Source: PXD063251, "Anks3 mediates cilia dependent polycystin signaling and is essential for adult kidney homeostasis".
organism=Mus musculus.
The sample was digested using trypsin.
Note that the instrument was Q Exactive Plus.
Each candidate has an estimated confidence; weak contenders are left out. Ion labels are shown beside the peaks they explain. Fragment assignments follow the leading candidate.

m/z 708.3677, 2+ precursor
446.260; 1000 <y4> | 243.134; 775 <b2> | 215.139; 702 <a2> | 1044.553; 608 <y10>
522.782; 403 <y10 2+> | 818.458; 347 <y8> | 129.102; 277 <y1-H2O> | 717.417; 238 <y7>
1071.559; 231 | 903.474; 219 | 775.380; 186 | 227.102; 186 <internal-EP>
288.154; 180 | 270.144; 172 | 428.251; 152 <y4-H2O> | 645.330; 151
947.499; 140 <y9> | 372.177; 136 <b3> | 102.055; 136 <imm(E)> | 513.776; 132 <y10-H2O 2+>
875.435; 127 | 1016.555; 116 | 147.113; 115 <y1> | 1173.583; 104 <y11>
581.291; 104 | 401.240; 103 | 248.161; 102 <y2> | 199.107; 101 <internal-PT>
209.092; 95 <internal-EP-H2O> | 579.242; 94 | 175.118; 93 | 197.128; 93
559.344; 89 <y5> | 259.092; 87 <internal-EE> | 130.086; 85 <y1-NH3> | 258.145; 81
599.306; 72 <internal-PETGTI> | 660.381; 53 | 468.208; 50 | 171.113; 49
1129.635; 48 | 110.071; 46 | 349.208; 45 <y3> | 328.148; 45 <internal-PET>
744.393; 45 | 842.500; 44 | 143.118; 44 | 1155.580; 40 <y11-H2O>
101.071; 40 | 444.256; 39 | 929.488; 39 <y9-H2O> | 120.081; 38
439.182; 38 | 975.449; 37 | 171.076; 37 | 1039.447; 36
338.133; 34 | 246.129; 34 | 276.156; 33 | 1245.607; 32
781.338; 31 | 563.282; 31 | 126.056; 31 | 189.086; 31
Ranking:
1) LEEPETGTIPTTK 0.99
Chemical formula: C61H102N14O24
Mass error: +1.2 ppm
Explained intensity: 69%
Protein's organism: Mus musculus
Probably mixed in: VASSPVMVSNPATR [z=2] - b2 171.113, y1 175.118, b3 258.145, y4 444.256, y6 645.330, y8 875.435, y10 1071.559